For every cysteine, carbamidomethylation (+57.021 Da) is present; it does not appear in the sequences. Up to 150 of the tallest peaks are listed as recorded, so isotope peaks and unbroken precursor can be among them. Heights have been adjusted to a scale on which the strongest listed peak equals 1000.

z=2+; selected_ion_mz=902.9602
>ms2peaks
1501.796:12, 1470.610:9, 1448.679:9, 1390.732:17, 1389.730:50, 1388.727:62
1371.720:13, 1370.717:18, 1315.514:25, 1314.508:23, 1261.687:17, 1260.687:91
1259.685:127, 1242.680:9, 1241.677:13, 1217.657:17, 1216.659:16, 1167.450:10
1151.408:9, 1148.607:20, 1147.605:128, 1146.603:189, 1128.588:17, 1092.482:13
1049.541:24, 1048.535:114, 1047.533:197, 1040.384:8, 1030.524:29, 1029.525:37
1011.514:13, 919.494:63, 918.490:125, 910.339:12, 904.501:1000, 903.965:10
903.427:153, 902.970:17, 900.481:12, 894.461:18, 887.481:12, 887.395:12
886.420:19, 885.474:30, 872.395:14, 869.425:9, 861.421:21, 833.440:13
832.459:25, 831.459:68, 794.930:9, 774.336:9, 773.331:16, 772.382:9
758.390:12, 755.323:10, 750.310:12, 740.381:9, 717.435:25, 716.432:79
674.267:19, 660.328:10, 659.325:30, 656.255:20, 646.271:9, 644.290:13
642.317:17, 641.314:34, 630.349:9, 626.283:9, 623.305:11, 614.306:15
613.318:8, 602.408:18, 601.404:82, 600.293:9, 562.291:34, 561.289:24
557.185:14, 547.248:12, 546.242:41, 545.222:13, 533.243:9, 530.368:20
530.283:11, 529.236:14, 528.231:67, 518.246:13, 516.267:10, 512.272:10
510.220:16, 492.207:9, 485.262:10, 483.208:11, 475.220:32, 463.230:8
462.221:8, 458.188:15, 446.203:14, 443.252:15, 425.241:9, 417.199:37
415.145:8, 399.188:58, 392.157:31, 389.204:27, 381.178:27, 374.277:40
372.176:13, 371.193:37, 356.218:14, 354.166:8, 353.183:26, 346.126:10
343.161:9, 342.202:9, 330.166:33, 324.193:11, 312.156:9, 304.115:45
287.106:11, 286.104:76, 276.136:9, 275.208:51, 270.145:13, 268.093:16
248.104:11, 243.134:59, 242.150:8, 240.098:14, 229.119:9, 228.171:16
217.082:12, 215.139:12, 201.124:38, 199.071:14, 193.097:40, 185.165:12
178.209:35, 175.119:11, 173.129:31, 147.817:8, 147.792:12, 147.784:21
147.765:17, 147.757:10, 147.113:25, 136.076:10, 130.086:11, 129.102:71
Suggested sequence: ESSLELVESN[Deamidated]DAGVVKK
ID confidence: confident, 99%
Alternative assignments: none close
Modifications: deamidation on N10 | Intensity explained: 54% | Bonds covered: 14 of 16 | Observed mass: 1803.906 Da | Order not fixed by the main ion series: E1-S2, G13-V14
Matched peaks:
- y_1-H2O, 129.102
- y_1-NH3, 130.086
- y_1, 147.113
- int(SL-CO), 173.129
- b_2-H2O, 199.071
- int(SL), 201.124
- int(LE-CO), 215.139
- b_2, 217.082
- int(VK), 228.171
- int(VE), 229.119
- int(LE), 243.134
- y_2, 275.208
- b_3-H2O, 286.104
- b_3-H2O M+1, 287.106
- b_3, 304.115
- int(SLE-H2O), 312.156
- int(ELV-H2O), 324.193
- int(SLE), 330.166
- int(ELV), 342.202
- int(DAGV), 343.161
- int(LEL), 356.218
- y_3, 374.277
- a_4, 389.204
- b_4-H2O, 399.188
- b_4, 417.199
- int(SLEL), 443.252
- a_5, 518.246
- b_5-H2O, 528.231
- b_5-H2O M+1, 529.236
- y_5, 530.368
- b_5, 546.242
- b_5 M+1, 547.248
- y_6, 601.404
- y_6 M+1, 602.408
- y_12 2+, 630.349
- b_6-H2O, 641.314
- b_6-H2O M+1, 642.317
- b_6, 659.325
- b_6 M+1, 660.328
- y_7, 716.432
- y_7 M+1, 717.435
- b_7-H2O, 740.381
- b_7, 758.390
- y_15 2+, 794.930
- y_8, 831.459
- y_8 M+1, 832.459
- b_8-H2O, 869.425
- y_9-H2O, 900.481
- prec 2+, 902.970
- y_9, 918.490
- y_9 M+1, 919.494
- y_10-H2O, 1029.525
- y_10-H2O M+1, 1030.524
- y_10, 1047.533
- y_10 M+1, 1048.535
- y_10 M+2, 1049.541
- y_11-H2O, 1128.588
- y_11, 1146.603
- y_11 M+1, 1147.605
- y_11 M+2, 1148.607
- y_12-H2O, 1241.677
- y_12-H2O M+1, 1242.680
- y_12, 1259.685
- y_12 M+1, 1260.687
- y_12 M+2, 1261.687
- y_13-H2O, 1370.717
- y_13-H2O M+1, 1371.720
- y_13, 1388.727
- y_13 M+1, 1389.730
- y_13 M+2, 1390.732

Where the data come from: The sample under study is from Borreliella burgdorferi. Sample conditions: run type: fraction series; strain: B31-5A4; extract: total proteome, high pH reversed-phase fractionation; fraction: fraction 7.